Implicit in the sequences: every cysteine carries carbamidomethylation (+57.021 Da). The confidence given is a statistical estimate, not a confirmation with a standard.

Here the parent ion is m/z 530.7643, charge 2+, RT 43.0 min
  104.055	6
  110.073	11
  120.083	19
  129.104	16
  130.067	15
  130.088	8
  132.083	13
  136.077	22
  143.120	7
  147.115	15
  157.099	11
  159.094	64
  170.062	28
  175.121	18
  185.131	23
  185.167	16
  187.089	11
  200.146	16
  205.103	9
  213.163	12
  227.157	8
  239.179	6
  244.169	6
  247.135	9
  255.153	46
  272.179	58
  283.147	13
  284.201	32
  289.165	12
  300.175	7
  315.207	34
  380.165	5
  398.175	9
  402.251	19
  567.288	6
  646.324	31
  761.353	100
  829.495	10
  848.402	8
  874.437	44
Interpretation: WLDDEINR
Match confidence: 99%
PTMs: none
Molecular formula: C46H69N13O16
Protein match: Aminopeptidase (CKN69_01890, A0A2R7ZYV4)
Neutral mass: 1059.514 Da
Order not shown by the fragments: D4-E5
Marked peaks: 761.353: y6, 159.094: immonium W, 272.179: a2, 874.437: y7, 646.324: y5, 402.251: y3, 175.121: y1, 289.165: y2, 300.175: b2

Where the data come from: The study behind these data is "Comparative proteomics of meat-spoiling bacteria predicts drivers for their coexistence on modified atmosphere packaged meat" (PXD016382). Sample conditions: material: bacterial cells; medium: meat simulation medium; time: exponential growth phase. The proteins underwent trypsin digestion. Acquisition: HCD on Q Exactive HF-X.